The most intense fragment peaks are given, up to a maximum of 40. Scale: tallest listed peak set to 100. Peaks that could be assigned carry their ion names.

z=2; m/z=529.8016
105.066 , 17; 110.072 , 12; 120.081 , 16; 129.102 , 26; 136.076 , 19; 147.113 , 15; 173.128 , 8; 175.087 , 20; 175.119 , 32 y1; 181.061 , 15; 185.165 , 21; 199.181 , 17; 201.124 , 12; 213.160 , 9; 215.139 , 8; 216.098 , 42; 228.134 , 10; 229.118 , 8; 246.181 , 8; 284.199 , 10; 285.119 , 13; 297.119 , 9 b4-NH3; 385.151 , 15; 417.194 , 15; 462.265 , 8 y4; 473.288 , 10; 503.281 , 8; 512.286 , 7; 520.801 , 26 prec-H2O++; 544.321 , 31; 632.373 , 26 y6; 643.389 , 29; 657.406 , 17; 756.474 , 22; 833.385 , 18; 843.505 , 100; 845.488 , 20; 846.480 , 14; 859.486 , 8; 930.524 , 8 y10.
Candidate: QGAGLGLSISR
Assignment confidence: good
Also possible: SQSLINQLR [speculative]
More than one peptide fits the precursor and some of the fragments.
Modified residues: none; From protein: histidine kinase (VC_0622, Q9KUA1); Observed mass: 1057.589 Da; Residues whose order the peaks leave open: G2-L5, G6-L7, S8-S10

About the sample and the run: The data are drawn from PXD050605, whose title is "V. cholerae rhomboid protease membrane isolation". Sample from Vibrio cholerae O1 biovar El Tor str. N16961. Conditions of this sample: strain: N16961; material: membrane fraction; fraction: gel band 10. The protease used was trypsin. The mass spectrometer used for acquisition was Orbitrap Fusion Lumos.